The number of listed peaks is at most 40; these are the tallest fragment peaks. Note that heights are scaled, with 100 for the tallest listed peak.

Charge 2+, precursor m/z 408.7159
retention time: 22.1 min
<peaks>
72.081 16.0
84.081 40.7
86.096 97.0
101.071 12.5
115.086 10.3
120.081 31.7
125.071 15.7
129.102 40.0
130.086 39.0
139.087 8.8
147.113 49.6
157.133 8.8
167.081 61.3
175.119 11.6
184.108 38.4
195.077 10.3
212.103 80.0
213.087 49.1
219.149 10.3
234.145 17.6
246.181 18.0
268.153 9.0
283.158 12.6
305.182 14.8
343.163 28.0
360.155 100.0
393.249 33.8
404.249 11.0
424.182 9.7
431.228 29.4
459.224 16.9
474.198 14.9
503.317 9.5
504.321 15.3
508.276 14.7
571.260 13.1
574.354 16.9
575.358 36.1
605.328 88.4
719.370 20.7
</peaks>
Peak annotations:
V immonium	72.081
K-NH3 immonium	84.081
F immonium	120.081
y1-H2O	129.102
y1-NH3	130.086
y1	147.113
a2	184.108
b2-NH3	195.077
b2	212.103
y2	246.181
internal-PDF	360.155
y3	393.249
b4	424.182
internal-PDFV	459.224
internal-NPDF	474.198
y4	508.276
y5	605.328
y6	719.370
Sequences that fit: {"PNPDFVK": "high, 99%"}
Modifications: none
Chemical formula: C38H57N9O11
Bonds covered: 6 of 6
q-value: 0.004
Protein: Rhodanese-like domain-containing protein 9 (KIW84_032379, A0A9D5AYL7)
Taxon: Pisum sativum
Residues whose order the peaks leave open: none

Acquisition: Organism(s): Lathyrus oleraceus. Proteolysis: trypsin. For these measurements the instrument was Orbitrap Eclipse.